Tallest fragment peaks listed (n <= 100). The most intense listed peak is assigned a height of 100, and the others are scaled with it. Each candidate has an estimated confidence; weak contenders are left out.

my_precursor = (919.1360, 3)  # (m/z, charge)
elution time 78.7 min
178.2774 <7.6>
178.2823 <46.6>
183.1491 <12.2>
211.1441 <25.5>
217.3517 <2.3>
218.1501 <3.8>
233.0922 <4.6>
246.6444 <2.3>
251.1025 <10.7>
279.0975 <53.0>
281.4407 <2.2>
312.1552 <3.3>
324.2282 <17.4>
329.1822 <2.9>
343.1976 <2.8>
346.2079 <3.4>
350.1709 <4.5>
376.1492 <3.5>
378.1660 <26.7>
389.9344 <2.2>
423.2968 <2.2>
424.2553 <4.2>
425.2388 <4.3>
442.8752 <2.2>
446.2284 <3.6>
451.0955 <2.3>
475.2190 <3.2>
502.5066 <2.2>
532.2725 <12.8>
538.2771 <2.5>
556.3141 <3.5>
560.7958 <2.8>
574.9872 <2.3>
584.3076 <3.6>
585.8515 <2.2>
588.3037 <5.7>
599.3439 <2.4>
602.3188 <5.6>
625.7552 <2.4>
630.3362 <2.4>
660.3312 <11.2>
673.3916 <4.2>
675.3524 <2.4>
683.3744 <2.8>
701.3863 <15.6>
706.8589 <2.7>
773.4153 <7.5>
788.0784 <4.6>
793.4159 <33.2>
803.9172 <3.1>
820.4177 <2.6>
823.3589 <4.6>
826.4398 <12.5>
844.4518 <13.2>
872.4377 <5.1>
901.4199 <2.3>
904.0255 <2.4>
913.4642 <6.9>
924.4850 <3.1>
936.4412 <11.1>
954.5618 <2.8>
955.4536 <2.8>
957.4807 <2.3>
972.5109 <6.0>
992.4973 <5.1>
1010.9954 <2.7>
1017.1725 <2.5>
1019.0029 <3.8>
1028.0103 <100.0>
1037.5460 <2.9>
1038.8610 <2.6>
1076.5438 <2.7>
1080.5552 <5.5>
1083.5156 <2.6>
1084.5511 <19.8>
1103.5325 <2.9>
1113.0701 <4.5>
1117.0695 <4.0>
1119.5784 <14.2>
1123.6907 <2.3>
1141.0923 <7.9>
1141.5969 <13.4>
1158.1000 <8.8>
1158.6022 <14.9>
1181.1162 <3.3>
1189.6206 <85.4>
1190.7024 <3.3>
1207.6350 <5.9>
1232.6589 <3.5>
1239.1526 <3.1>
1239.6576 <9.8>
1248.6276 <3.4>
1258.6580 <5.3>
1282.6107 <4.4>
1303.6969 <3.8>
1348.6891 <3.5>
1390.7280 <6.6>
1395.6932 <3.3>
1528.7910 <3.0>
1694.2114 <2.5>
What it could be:
1) YDVPLLPVDSEHSAIFQALQGEQAK (0.99)
PTMs: none; Calculated monoisotopic mass: 2754.3865 Da; Error: -0.1 ppm; Explained intensity: 65%; Backbone bonds with an ion: 17 of 24; Protein match: 1-deoxy-D-xylulose 5-phosphate reductoisomerase (dxr, O31753); Position in protein: 140-164; Organism: Bacillus subtilis; Residues the ladder does not order: Y1-D2, P7-D9, S10-H12, G21-E22, A24-K25
Assignments:
ion	m/z
y_19(2+)	1028.0103
y_22(2+)	1189.6206
b_2	279.0975
y_22(3+)	793.4159
b_3	378.1660
int(PL)	211.1441
y_20(2+)	1084.5511
int(PLL)	324.2282
b_6	701.3863
y_10	1119.5784
y_8	844.4518
y_5	532.2725
y_8-H2O	826.4398
int(PL-CO)	183.1491
y_6	660.3312
a_2	251.1025
y_7	773.4153
precursor-NH3(3+)	913.4642
y_13	1390.7280
y_9	972.5109
b_5	588.3037
y_16(2+)	872.4377
a_3	350.1709
int(DVPL)	425.2388
a_6	673.3916
y_12	1303.6969
y_19-H2O(2+)	1019.0029
y_2	218.1501
y_11	1232.6589
y_3	346.2079
int(DVP)	312.1552
y_22-NH3(2+)	1181.1162
b_4	475.2190
y_23(2+)	1239.1526
y_3-NH3	329.1822
b_6-H2O	683.3744
int(VPLL)	423.2968

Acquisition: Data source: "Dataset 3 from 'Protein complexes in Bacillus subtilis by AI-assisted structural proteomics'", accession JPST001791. Source organism: Bacillus subtilis subsp. subtilis str. 168. Conditions of this sample: strain: 168; material: cells, soluble proteome; treatment: in-cell crosslinking with DSSO; extract: crosslinked peptides enriched by cation exchange and size exclusion chromatography. The peptides come from proteins digested with trypsin. Tandem mass spectra were obtained on Orbitrap Fusion Lumos.